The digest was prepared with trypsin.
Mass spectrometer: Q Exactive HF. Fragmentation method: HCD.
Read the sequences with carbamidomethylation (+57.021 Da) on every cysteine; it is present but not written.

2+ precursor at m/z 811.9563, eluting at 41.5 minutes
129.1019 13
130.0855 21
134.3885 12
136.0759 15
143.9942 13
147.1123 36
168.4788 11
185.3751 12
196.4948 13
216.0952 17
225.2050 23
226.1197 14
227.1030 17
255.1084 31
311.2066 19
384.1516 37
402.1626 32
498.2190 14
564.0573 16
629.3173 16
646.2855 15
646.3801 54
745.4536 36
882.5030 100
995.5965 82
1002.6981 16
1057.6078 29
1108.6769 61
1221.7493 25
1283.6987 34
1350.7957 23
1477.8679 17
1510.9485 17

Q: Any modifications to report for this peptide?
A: No, nothing to report.

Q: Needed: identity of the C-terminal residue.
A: Lysine, K.

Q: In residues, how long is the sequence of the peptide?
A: 15 residues.

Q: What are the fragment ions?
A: y1 at 147.1123 | y6 at 646.3801 | y7 at 745.4536 | y8 at 882.5030 | y9 at 995.5965 | y10 at 1108.6769 | y11 at 1221.7493 | y12 at 1350.7957 | b4 at 402.1626 | y1-H2O at 129.1019 | y1-NH3 at 130.0855 | b3-H2O at 255.1084 | b4-H2O at 384.1516 | b5-NH3 at 498.2190

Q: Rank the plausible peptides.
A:
1. NGTEILIHVGLETVK, 99%

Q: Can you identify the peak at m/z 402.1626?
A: Identity of m/z 402.1626: b4 - the first 4 residues (NGTE), charge 1+.

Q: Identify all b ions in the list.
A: b4.

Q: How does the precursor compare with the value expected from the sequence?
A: Calc. m/z 811.9592, error -3.6 ppm.